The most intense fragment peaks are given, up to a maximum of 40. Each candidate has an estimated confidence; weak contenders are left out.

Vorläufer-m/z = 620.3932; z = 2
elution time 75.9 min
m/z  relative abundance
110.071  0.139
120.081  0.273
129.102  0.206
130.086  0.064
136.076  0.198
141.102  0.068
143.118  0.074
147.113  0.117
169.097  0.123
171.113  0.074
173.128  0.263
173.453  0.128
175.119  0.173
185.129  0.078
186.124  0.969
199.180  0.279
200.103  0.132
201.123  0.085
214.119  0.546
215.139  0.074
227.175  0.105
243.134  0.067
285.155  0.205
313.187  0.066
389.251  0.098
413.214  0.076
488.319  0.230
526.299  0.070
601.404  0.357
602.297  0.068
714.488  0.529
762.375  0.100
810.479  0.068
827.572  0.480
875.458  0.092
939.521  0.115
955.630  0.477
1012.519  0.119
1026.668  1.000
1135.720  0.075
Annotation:
y1 175.12
y3 389.25
y4 488.32
y5 601.40
y6 714.49
y7 827.57
y8 955.63
y9 1026.67
b2 214.12
b3 285.16
b4 413.21
b5 526.30
a2 186.12
internal VA-CO 143.12
internal VA 171.11
internal LL-CO 199.18
internal AQ 200.10
internal IT 215.14
internal LL 227.18
internal AQL 313.19
Potential peptides: {"NVAQLLIVITR": "confident"}
Bond coverage: 8 of 10; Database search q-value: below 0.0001; Protein match: Dynamin-like domain-containing protein (SMUL_0553, A0AA86DXA7); Taxon: Sulfurospirillum multivorans; Order taken from the database: N1-V2, I9-T10

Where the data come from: The study covers Sulfurospirillum multivorans and Sulfurospirillum cavolei NBRC 109482. Digestion protease: trypsin. Tandem mass spectra were obtained on Orbitrap Fusion by means of HCD fragmentation.